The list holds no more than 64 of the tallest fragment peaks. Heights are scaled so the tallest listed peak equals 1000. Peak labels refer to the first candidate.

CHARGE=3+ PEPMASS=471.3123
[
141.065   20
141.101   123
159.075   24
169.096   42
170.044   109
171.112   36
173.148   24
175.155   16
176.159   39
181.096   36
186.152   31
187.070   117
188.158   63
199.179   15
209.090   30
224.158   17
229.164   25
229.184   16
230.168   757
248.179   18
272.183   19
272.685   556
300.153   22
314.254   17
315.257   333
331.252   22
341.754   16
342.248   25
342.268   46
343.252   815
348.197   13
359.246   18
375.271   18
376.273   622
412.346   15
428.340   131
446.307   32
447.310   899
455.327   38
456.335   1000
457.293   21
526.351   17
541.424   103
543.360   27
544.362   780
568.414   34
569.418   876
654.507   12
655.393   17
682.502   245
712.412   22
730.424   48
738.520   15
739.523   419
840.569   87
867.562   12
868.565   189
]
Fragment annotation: 376.273 is y1 +K(tmt); 447.310 is y2 +A; 224.158 is y2^2; 544.362 is y3 +P; 272.685 is y3^2; 730.424 is y5 +GE; 343.252 is b1 +(tmt)-L; 456.335 is b2 +L; 569.418 is b3 +I; 682.502 is b4 +L; 739.523 is b5 +G; 868.565 is b6 +E; 359.246 is y1-17; 526.351 is y3-18; 655.393 is y4-18; 712.412 is y5-18; 315.257 is a1; 428.340 is a2; 541.424 is a3; 654.507 is a4; 840.569 is a6; 141.101 is int(PA-28); 159.075 is int(GE-28); 169.096 is int(PA); 171.112 is int(LG); 187.070 is int(GE); 300.153 is int(LGE); 230.168 is tag ion
Best candidate: (tmt)-LLILGEPAK(tmt)
Probability correct: 0.99
Close rivals: n/a
Monoisotopic mass: 1410.9216 Da
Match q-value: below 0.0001
Protein match: Death domain-containing membrane protein NRADD (Nradd, Q8K5A9)
Residues: 148-156
Observed mass: 1410.915 Da

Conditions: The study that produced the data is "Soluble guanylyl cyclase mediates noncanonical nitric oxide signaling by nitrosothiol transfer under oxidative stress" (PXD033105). Species listed for the study: Mus musculus and Rattus norvegicus. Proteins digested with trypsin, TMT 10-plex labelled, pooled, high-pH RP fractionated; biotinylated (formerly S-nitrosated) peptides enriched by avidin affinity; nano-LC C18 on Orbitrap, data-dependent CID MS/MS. The sample was digested using trypsin. The instrument used was Q Exactive HF.